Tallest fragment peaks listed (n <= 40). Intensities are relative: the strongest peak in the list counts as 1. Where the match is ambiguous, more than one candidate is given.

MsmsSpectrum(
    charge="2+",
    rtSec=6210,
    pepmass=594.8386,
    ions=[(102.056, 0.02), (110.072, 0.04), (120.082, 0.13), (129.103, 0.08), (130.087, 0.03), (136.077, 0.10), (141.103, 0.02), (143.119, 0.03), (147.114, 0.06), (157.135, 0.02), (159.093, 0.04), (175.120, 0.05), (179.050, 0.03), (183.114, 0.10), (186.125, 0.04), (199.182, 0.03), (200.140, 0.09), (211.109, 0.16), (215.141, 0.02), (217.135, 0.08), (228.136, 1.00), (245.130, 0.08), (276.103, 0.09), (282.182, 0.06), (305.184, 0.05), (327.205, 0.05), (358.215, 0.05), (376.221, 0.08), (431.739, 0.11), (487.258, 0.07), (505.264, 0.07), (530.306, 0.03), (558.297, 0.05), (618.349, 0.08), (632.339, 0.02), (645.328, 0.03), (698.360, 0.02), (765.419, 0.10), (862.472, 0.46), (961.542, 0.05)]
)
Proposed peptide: LNVPFLEASAK (prob. 0.99)
Modifications: none; Elemental formula: C55H89N13O16; Intensity explained: 80%; Bonds covered: 8 of 10; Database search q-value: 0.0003; Organism: Candida albicans; Order not fixed by the main ion series: L1-N2, S9-A10
Peak assignments: 147.114 -> y1 +K, 305.184 -> y3 +SA, 376.221 -> y4 +A, 505.264 -> y5 +E, 618.349 -> y6 +L, 765.419 -> y7 +F, 862.472 -> y8 +P, 431.739 -> y8++, 961.542 -> y9 +V, 228.136 -> b2 +LN, 327.205 -> b3 +V, 129.103 -> y1-H2O, 130.087 -> y1-NH3, 358.215 -> y4-H2O, 487.258 -> y5-H2O, 211.109 -> b2-NH3, 200.140 -> a2, 217.135 -> int. PF-CO, 245.130 -> int. PF, 558.297 -> int. PFLEA, 645.328 -> int. PFLEAS, 102.056 -> Imm-E, 120.082 -> Imm-F

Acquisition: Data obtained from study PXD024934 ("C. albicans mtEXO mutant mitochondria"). Taxonomy: Candida albicans. Recorded for this sample: material: isolated mitochondria; extract: FASP trypsin digest. Proteins were proteolysed with trypsin. Fragmentation by HCD; spectra measured on LTQ Orbitrap Elite.